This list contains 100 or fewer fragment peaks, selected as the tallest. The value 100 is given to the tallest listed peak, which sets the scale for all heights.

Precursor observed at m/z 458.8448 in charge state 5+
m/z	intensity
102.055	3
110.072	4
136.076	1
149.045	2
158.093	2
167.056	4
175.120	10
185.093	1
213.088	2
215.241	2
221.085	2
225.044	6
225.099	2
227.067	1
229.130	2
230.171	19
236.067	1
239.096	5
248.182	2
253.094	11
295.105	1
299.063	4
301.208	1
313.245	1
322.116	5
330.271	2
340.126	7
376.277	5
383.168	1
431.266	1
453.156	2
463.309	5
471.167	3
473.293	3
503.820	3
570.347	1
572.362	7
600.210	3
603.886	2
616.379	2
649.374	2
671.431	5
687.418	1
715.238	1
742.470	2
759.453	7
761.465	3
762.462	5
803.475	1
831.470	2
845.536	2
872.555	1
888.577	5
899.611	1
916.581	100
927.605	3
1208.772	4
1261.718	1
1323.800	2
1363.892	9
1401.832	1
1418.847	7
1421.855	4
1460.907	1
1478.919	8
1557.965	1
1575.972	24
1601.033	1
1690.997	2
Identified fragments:
1575.972: y8
230.171: intact tag
253.094: b2
1363.892: y6
1478.919: y7
340.126: b3
322.116: b3-H2O
376.277: y1
463.309: y2
110.072: H immonium
600.210: b5
927.605: internal-PDK[+229.1629]K[+229.1629]
102.055: E immonium
471.167: b4
503.820: y5++
649.374: y4
453.156: b4-H2O
225.099: a2
1690.997: y9
715.238: b6
570.347: internal-PDK[+229.1629]
1460.907: y7-H2O
1557.965: y8-H2O
Hits:
* DHSMEDPDK[+229.1629]K[+229.1629]GESK[+229.1629] (99%)
Theoretical neutral mass: 2289.1879 Da | Precursor mass error: -0.1 ppm | Matched intensity: 36% | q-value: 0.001 | Organism: Homo sapiens | Residues whose order the peaks leave open: D1-H2, G11-E12

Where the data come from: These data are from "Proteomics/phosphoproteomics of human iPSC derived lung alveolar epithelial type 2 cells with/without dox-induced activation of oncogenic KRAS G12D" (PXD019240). The sample was prepared from Homo sapiens. The sample: strain: iPSC line with NKX2-1 GFP and SFTPC tdTomato reporters; material: iPSC-derived alveolar epithelial type 2 cells; genotype: doxycycline-inducible KRAS G12D in AAVS1; extract: whole proteome; tmt mix: doxycycline vs vehicle. Protease for the digest: trypsin. The peptides were measured on Q Exactive HF-X. The peak lists were processed by MaxQuant, which moves fragments of known charge to their 1+ m/z.